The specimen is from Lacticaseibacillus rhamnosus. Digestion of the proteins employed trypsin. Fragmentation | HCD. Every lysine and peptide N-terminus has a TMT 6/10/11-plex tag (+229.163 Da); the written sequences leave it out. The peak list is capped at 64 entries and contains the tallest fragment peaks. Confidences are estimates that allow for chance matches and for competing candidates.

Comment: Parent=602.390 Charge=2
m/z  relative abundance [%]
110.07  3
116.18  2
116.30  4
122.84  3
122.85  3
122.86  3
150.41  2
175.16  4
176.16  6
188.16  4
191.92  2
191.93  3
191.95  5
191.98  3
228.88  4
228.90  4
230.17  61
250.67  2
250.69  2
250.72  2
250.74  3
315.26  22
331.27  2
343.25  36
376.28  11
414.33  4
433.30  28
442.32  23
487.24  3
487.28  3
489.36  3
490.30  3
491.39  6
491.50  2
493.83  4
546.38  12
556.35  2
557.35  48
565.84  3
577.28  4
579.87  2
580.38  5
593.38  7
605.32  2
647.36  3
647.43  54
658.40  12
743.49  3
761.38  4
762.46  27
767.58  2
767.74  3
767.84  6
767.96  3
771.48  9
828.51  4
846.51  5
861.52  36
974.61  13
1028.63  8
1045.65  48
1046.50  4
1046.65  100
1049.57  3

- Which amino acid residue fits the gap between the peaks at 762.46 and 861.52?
  The gap comes to 99.06. The residue that fits is valine (V), residue mass 99.07.

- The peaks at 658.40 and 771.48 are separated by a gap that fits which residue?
  The gap is 113.08, which matches leucine or isoleucine (L/I), residue mass 113.08.

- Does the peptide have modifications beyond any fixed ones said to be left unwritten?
  No reportable modification.

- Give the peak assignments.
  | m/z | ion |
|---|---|
| 376.28 | y(1) +K |
| 433.30 | y(2) +G |
| 546.38 | y(3) +L |
| 647.43 | y(4) +T |
| 762.46 | y(5) +D |
| 861.52 | y(6) +V |
| 343.25 | b(1) +L |
| 442.32 | b(2) +V |
| 557.35 | b(3) +D |
| 658.40 | b(4) +T |
| 771.48 | b(5) +L |
| 828.51 | b(6) +G |
| 315.26 | a(1) |
| 414.33 | a(2) |
| 593.38 | precursor-H2O 2+ |
| 230.17 | cleaved tag |

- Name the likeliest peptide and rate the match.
  LVDTLGK - 99%

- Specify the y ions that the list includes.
  y1, y2, y3, y4, y5 and y6.

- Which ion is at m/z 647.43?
  The peak at m/z 647.43 comes from y(4), that is, the last 4 residues (TLGK), charge 1+.